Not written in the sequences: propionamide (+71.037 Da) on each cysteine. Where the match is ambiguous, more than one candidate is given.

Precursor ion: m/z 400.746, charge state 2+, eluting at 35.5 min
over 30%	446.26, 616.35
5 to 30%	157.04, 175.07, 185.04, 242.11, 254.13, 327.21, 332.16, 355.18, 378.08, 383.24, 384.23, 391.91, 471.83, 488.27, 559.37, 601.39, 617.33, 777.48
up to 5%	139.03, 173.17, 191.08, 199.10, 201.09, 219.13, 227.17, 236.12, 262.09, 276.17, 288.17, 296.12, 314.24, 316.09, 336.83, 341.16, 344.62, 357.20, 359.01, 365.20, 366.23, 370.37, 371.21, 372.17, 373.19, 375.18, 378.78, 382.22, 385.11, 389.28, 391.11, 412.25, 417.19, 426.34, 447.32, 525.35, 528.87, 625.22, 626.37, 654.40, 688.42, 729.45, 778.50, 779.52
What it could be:
* ALGIALDK (high, 99%)
Modified residues: none
Calculated mass: 799.4804 Da
Share of listed intensity explained: 57%
Backbone bonds with an ion: 4 of 7
Ion assignments:
a2: 157.04
b2: 185.04
b3: 242.11
a4: 327.21
b4: 355.18
y3-H2O: 357.20
y7^2: 365.20
p-H2O^2: 391.91
y4: 446.26
y4 13C: 447.32
y5: 559.37
y6: 616.35
y6 13C: 617.33

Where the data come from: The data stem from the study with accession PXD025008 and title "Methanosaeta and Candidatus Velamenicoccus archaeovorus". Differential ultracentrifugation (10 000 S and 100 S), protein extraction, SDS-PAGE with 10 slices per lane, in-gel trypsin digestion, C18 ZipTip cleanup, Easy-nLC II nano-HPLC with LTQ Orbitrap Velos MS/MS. Recorded for this sample: run type: fraction series; organism: Methanosaeta and Candidatus Velamenicoccus archaeovorus (enrichment culture); material: cells; medium: methanogenic medium with limonene as carbon source; extract: 10 000 S pellet (10kS cells); fraction: gel slice 10. Enzyme used for proteolysis: trypsin. MS/MS on LTQ Orbitrap Velos, fragmentation by CID. The fragment scans are low resolution (about ±0.5 m/z).